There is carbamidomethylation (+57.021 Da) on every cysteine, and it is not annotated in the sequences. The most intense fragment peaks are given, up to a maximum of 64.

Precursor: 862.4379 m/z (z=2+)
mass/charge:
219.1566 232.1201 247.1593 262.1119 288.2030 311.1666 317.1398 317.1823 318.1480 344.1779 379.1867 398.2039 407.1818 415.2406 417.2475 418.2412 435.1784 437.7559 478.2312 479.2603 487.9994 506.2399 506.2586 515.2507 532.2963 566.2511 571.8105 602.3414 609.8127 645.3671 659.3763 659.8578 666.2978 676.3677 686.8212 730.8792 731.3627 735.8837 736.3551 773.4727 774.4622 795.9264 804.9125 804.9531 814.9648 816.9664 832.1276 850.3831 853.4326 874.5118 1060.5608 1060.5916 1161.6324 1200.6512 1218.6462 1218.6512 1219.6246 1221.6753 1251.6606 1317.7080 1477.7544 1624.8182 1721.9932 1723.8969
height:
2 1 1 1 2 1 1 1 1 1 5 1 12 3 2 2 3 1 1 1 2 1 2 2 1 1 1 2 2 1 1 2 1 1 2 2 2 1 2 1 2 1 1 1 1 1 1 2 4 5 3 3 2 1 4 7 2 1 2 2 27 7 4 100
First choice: VFCVGTADTKLDELR (high, 99%)
Formula: C74H122N20O25S; Calculated mass: 1722.8611 Da; Intensity explained: 33%; Cleavages seen: 11 of 14; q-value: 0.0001; Observed mass: 1722.861 Da
Interpreted peaks: y2 (288.2030) | a3 (379.1867) | b3 (407.1818) | y3 (417.2475) | y7++ (437.7559) | b4 (506.2399) | y4-NH3 (515.2507) | y11++ (609.8127) | y5 (645.3671) | y6 (773.4727) | b8 (850.3831) | p-H2O++ (853.4326) | y7 (874.5118) | y9 (1060.5608) | y10 (1161.6324) | y11-H2O (1200.6512) | y11 (1218.6462) | y12 (1317.7080) | y13 (1477.7544) | y14 (1624.8182)

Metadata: Sample source (organism): Arabidopsis thaliana. Sample conditions: material: seedlings; time: 10 days; extract: anti-GFP immunoprecipitation. Protease: trypsin. Mass spectrometer: timsTOF Pro. Fragmentation method: CID.